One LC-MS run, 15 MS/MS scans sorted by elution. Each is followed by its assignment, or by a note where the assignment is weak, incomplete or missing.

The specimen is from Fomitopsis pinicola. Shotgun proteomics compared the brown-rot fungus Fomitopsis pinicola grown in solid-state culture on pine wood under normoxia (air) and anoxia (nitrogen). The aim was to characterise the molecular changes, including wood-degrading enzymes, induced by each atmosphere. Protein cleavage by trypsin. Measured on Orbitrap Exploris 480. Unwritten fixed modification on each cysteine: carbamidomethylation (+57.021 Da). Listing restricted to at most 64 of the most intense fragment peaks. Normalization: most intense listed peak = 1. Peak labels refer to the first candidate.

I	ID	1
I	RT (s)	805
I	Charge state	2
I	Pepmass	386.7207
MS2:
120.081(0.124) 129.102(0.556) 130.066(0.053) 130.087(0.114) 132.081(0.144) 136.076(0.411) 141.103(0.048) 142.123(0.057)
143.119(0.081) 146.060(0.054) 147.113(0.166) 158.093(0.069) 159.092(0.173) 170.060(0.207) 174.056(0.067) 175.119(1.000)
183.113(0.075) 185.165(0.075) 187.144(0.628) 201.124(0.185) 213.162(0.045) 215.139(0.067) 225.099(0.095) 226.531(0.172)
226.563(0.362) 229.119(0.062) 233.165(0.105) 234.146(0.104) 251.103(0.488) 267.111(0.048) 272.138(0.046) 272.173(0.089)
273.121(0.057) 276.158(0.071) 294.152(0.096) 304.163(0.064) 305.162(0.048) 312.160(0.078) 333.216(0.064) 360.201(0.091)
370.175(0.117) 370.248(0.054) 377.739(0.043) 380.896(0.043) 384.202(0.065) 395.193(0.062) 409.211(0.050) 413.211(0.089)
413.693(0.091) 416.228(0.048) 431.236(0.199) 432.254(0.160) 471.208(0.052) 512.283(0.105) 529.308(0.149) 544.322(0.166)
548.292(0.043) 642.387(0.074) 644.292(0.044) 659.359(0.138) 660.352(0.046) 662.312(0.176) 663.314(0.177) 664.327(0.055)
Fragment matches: -
Rank 1: not identified

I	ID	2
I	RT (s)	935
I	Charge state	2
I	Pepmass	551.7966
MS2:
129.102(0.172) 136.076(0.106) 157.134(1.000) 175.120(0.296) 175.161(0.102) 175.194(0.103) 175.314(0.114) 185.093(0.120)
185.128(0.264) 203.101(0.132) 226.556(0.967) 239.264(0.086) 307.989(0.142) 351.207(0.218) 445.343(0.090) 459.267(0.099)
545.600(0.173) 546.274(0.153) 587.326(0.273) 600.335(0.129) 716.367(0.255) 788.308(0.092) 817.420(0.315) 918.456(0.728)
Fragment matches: 157.134 -> a2; 175.120 -> y1; 185.093 -> internal-TT-18; 185.128 -> b2; 203.101 -> internal-TT; 459.267 -> y4; 587.326 -> y5; 716.367 -> y6; 817.420 -> y7; 918.456 -> y8
Rank 1: AITTEQQGVR
Conf.: firm, 99%
Share of listed intensity explained: 57%
Cleavages seen: 6 of 9

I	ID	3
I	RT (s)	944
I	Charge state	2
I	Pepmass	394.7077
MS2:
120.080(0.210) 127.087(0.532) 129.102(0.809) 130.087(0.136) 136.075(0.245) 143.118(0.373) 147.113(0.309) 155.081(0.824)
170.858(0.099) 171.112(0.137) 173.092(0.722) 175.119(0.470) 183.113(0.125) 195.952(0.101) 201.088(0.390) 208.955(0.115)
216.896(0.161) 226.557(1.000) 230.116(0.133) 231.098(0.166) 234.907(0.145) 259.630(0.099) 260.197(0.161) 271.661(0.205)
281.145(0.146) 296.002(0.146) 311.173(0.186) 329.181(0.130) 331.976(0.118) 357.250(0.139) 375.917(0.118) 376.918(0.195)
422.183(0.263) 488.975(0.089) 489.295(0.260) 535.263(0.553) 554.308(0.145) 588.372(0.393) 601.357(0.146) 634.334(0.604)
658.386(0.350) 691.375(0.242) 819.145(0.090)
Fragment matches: 127.087 -> a2; 155.081 -> b2; 175.119 -> y1; 422.183 -> y3; 535.263 -> y4; 634.334 -> y5
Rank 1: GPVICSR
Conf.: tentative, 60%
Other contenders: none of these - tentative, 40%

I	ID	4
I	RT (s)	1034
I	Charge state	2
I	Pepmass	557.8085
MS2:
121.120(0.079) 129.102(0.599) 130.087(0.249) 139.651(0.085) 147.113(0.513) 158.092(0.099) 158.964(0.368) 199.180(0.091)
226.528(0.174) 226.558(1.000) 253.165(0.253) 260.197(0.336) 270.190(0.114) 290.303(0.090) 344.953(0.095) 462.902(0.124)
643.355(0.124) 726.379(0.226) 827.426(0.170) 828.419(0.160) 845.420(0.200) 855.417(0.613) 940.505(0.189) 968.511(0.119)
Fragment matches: 129.102 -> y1-18; 130.087 -> y1-17; 147.113 -> y1; 253.165 -> b2-17; 260.197 -> y2; 270.190 -> b2; 726.379 -> b6; 827.426 -> y7-18; 845.420 -> y7; 855.417 -> b7; 940.505 -> a8; 968.511 -> b8
Rank 1: IRPTEEELK
Conf.: good, 85%
Other contenders: none of these - speculative, 15%
Share of listed intensity explained: 59%
Cleavages seen: 4 of 8

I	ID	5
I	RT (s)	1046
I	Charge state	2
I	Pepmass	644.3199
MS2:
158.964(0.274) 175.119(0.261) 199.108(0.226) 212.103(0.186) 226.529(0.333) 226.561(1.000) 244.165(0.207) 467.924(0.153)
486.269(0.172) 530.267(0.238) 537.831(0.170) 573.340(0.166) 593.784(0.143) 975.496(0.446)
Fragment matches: 199.108 -> b2; 244.165 -> y2; 486.269 -> y4; 975.496 -> y8
Rank 1: TPNPYTQNQPK
Conf.: good, 90%
Share of listed intensity explained: 26%
Cleavages seen: 4 of 10

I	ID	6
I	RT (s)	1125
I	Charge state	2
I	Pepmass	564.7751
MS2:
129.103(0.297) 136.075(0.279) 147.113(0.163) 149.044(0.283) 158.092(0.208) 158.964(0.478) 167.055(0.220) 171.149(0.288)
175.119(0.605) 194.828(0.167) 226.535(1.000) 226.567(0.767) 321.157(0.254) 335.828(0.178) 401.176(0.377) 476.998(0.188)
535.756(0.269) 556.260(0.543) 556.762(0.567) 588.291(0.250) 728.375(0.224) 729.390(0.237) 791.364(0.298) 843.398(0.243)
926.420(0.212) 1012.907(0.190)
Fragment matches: 136.075 -> imm. Y; 158.092 -> y1-17; 175.119 -> y1; 321.157 -> y2-17; 401.176 -> b3; 556.260 -> precursor-17^2+; 556.762 -> precursor-17^2+ isotope; 728.375 -> y6; 791.364 -> b7; 843.398 -> y7
Rank 1: REDVYAGYR
Conf.: good, 90%
Share of listed intensity explained: 41%
Cleavages seen: 4 of 8

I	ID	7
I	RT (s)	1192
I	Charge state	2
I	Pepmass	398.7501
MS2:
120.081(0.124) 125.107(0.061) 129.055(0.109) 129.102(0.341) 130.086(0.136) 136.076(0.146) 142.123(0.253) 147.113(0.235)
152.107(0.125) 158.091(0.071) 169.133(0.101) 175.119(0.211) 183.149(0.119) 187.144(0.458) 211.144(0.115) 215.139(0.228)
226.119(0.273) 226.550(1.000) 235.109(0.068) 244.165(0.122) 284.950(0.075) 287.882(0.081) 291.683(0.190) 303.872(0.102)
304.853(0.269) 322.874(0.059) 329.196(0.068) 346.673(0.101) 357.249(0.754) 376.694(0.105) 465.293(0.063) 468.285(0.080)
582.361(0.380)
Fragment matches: -
Rank 1: unassigned

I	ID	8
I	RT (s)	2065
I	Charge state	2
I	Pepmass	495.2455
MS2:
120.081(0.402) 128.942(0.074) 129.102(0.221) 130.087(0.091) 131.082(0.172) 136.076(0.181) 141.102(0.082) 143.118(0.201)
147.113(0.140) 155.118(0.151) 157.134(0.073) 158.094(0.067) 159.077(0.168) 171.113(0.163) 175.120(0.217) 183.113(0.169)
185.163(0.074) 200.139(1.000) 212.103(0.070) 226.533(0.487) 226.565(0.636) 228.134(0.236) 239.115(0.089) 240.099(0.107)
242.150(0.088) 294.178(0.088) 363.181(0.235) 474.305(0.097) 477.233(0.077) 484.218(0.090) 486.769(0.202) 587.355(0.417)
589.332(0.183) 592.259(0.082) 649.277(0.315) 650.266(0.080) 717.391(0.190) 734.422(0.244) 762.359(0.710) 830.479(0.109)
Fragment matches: 158.094 -> y1-17; 175.120 -> y1; 200.139 -> a2; 228.134 -> b2; 363.181 -> y3; 592.259 -> y5; 649.277 -> y6; 762.359 -> y7
Rank 1: NILGNDMGR
Conf.: good, 90%
Share of listed intensity explained: 34%
Cleavages seen: 5 of 8
Probably co-isolated: SALQDVVTR, 2+, precursor 494.78. Ions: 159.077 -> b2; 474.305 -> y4; 589.332 -> y5; 717.391 -> y6; 830.479 -> y7

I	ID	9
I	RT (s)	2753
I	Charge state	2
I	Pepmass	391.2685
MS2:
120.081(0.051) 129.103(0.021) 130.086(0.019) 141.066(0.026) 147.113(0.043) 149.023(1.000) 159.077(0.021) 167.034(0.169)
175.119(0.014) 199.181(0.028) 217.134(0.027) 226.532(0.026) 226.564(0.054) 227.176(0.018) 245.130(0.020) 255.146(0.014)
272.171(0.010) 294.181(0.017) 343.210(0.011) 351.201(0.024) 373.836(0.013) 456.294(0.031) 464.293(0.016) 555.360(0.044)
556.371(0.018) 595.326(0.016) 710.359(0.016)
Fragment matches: 175.119 -> y1; 199.181 -> a2; 227.176 -> b2; 255.146 -> y2-17; 272.171 -> y2; 343.210 -> y3; 456.294 -> y4; 555.360 -> y5
Rank 1: LLVLAPR
Conf.: good, 90%
Share of listed intensity explained: 10%
Cleavages seen: 5 of 6

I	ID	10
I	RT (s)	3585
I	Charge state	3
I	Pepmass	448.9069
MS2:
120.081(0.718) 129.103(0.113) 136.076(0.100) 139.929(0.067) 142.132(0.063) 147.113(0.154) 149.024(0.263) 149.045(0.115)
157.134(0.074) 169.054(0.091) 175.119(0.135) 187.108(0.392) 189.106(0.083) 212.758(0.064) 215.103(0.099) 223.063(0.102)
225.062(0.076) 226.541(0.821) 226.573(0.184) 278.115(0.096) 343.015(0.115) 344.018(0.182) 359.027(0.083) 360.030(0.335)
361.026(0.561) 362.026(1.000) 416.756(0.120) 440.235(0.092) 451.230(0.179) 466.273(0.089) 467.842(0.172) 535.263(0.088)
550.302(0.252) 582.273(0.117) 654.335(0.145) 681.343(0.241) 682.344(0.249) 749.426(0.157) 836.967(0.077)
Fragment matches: 120.081 -> imm. F; 136.076 -> imm. Y; 175.119 -> y1; 451.230 -> y3; 535.263 -> b5; 550.302 -> y4
Rank 1: SRGYAFIVFER
Conf.: good, 95%
Share of listed intensity explained: 18%
Cleavages seen: 4 of 10

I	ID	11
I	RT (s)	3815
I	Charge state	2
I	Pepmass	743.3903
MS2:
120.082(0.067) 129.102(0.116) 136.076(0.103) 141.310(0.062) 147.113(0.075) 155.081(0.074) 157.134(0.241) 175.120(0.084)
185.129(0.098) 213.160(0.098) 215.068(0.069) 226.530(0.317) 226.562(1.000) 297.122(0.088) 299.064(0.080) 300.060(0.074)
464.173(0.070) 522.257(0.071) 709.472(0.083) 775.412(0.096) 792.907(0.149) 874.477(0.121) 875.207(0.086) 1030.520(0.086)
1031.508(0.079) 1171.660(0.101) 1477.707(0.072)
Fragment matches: 129.102 -> y1-18; 147.113 -> y1; 297.122 -> b3-18; 775.412 -> y7; 874.477 -> y8; 1171.660 -> y11
Rank 1: QADPSIVIALCGNK
Conf.: good, 90%
Share of listed intensity explained: 16%
Cleavages seen: 4 of 13

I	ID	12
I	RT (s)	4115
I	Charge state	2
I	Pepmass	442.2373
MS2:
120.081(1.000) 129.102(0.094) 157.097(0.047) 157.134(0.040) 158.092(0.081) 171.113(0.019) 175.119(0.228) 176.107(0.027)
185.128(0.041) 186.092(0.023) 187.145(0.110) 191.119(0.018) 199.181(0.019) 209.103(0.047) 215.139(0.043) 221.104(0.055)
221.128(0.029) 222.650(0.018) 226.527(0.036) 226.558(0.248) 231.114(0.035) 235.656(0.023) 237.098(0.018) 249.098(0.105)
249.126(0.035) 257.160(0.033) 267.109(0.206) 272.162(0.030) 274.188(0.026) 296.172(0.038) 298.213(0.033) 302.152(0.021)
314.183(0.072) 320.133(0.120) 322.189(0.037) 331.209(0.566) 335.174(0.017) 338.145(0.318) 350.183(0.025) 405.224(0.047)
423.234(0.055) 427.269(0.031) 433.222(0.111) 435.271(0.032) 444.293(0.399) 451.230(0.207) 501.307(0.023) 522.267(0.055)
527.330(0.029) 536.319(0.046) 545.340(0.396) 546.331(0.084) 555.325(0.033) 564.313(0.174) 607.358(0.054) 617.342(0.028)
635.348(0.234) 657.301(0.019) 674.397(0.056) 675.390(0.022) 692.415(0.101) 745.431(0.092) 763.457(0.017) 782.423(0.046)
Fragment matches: 120.081 -> imm. F; 158.092 -> y1-17; 175.119 -> y1; 221.128 -> a2; 231.114 -> b2-18; 249.126 -> b2; 302.152 -> b3-18; 433.222 -> y3-18; 451.230 -> y3; 564.313 -> y4; 617.342 -> y5-18; 635.348 -> y5
Rank 1: FTAIFER
Conf.: tentative, 45%
Other contenders: none of these - tentative, 55%

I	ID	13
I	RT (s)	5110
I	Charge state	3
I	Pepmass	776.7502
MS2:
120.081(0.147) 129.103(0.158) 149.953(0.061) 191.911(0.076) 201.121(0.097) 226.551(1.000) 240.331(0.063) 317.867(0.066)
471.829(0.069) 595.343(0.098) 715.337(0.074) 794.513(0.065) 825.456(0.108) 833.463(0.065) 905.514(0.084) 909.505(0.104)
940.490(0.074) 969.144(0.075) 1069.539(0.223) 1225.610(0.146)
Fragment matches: 120.081 -> imm. F; 129.103 -> y1-18; 595.343 -> y5; 833.463 -> b7; 909.505 -> y8
Rank 1: KITLETFALDESASVQATLYK
Conf.: tentative, 60%
Other contenders: none of these - tentative, 40%

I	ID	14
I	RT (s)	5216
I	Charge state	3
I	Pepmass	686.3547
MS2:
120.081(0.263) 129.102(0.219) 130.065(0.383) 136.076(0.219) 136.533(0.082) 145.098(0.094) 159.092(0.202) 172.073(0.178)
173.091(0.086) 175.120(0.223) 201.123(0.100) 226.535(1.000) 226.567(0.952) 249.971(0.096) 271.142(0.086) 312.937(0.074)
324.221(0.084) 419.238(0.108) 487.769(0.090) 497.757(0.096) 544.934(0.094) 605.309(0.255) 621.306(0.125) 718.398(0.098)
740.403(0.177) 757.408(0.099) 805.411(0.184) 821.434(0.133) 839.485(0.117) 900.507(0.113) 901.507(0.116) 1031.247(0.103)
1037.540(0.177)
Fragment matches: -
Rank 1: no reliable match

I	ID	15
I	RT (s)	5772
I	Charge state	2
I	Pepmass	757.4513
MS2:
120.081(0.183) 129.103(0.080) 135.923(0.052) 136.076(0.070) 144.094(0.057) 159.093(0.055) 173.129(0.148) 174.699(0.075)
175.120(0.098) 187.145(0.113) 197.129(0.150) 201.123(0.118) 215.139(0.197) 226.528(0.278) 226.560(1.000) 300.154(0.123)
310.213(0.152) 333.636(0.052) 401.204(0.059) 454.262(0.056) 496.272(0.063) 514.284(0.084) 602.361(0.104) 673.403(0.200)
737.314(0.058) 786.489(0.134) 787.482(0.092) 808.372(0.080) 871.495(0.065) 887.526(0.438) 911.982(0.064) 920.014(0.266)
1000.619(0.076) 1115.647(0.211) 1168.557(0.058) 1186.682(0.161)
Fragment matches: -
Rank 1: no confident match